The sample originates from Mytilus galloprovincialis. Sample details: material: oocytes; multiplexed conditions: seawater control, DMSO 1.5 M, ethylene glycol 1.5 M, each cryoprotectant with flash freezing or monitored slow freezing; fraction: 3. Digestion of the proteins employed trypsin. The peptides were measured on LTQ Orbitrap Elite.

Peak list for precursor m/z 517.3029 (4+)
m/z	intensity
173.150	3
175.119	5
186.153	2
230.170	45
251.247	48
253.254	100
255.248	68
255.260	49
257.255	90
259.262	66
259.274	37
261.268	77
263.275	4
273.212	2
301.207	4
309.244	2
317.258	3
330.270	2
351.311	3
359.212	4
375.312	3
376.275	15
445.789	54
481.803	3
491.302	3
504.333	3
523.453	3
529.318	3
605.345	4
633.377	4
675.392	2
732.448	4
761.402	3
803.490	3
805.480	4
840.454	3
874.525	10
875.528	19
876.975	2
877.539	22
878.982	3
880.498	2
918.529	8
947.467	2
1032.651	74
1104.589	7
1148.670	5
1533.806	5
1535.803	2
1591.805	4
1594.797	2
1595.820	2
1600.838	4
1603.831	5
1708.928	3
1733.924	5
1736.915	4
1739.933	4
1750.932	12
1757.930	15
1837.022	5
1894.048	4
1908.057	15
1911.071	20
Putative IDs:
1. [+229.1629]-EK[+229.1629]SDADK[+229.1629]NDK[+229.1629] (highly likely)
Theoretical neutral mass: 2065.1827 Da
Mass error: -0.1 ppm
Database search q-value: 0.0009
Measured neutral mass: 2065.182 Da
Peak assignments:
173.150	3	?
175.119	5	?
186.153	2	?
230.170	45	cleaved tag
251.247	48	?
253.254	100	?
255.248	68	?
255.260	49	?
257.255	90	?
259.262	66	?
259.274	37	?
261.268	77	?
263.275	4	?
273.212	2	?
301.207	4	?
309.244	2	?
317.258	3	?
330.270	2	?
351.311	3	?
359.212	4	b1
375.312	3	?
376.275	15	y1
445.789	54	?
481.803	3	y4 2+
491.302	3	y2
504.333	3	?
523.453	3	?
529.318	3	?
605.345	4	y3
633.377	4	?
675.392	2	?
732.448	4	?
761.402	3	?
803.490	3	?
805.480	4	?
840.454	3	?
874.525	10	?
875.528	19	?
876.975	2	?
877.539	22	?
878.982	3	?
880.498	2	?
918.529	8	b4
947.467	2	?
1032.651	74	?
1104.589	7	b6
1148.670	5	y6
1533.806	5	?
1535.803	2	?
1591.805	4	?
1594.797	2	?
1595.820	2	?
1600.838	4	?
1603.831	5	?
1708.928	3	?
1733.924	5	?
1736.915	4	?
1739.933	4	?
1750.932	12	?
1757.930	15	?
1837.022	5	?
1894.048	4	?
1908.057	15	?
1911.071	20	?